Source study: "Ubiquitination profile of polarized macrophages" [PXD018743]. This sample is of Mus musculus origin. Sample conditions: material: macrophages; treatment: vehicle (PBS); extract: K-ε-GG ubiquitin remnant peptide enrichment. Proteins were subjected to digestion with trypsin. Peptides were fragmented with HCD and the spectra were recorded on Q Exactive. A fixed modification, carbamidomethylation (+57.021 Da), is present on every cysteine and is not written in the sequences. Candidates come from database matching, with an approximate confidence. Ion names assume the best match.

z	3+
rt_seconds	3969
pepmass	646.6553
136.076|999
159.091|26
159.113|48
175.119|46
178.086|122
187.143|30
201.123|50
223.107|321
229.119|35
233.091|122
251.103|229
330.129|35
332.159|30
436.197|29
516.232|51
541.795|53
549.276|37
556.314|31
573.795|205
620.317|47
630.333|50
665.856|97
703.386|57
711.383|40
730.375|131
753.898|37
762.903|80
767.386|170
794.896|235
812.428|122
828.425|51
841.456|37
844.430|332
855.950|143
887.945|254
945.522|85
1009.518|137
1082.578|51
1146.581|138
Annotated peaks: y1 +R = 175.119; y3 +M(ox)N = 436.197; y4 +L = 549.276; y5 +A = 620.317; y6 +F = 767.386; y7 +K(gg) = 1009.518; y8 +H = 1146.581; y8++ = 573.795; y9++ +I = 630.333; y10++ +A = 665.856; y11++ +E = 730.375; y12++ +E = 794.896; y13++ +V = 844.430; y14++ +S = 887.945; b2 +YS = 251.103; y6-CH4SO = 703.386; y7-CH4SO = 945.522; y8-CH4SO = 1082.578; y8-CH4SO++ = 541.795; y12-CH4SO++ = 762.903; y13-CH4SO++ = 812.428; y14-CH4SO++ = 855.950; b2-H2O = 233.091; b3-H2O = 332.159; a2 = 223.107; internal VE-CO = 201.123; internal VE = 229.119; internal EEA = 330.129; imm. Y = 136.076
Putative peptide: YSVEEAIHK(gg)FALM(ox)NR
Posterior probability: 0.99
Close rivals: none
Modified residues: a diglycine remnant of ubiquitin on K9 and oxidation on M13
Chemical formula: C85H132N24O26S
Calculated mass: 1936.9465 Da
Mass error: -1.3 ppm
Share of listed intensity explained: 90%
Bonds covered: 13 of 14
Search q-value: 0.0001
Protein match: Sorting nexin-10 (Snx10, Q9CWT3)
Order taken from the database: M13-N14